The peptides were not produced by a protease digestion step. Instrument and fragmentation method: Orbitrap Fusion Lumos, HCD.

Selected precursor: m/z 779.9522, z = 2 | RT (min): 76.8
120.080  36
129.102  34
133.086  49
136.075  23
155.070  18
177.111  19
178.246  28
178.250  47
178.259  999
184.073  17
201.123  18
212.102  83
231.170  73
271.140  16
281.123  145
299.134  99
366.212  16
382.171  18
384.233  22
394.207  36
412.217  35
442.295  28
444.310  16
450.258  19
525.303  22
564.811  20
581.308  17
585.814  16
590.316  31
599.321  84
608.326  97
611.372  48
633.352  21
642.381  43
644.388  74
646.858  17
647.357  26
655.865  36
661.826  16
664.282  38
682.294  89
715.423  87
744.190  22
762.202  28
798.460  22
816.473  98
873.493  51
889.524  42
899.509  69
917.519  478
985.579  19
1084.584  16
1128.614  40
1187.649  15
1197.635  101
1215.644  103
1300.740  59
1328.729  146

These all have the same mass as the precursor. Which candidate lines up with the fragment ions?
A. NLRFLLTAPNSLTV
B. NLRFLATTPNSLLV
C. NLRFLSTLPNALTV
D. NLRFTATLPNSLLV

Chosen: B (NLRFLATTPNSLLV).

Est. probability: 0.99
Fragment ions: 120.08 = F immonium, 201.12 = int SL, 212.10 = int PN, 231.17 = y2, 281.12 = int PNS-H2O, 299.13 = int PNS, 384.23 = b3, 412.22 = int PNSL, 450.26 = b8-H2O++, 525.30 = int PNSLL, 564.81 = b10++, 599.32 = b11-H2O++, 608.33 = b11++, 642.38 = y6, 644.39 = b5, 655.87 = b12-H2O++, 715.42 = b6, 798.46 = b7-H2O, 816.47 = b7, 889.52 = a8, 899.51 = b8-H2O, 917.52 = b8, 1128.61 = b10, 1187.65 = a11, 1197.64 = b11-H2O, 1215.64 = b11, 1300.74 = a12, 1328.73 = b12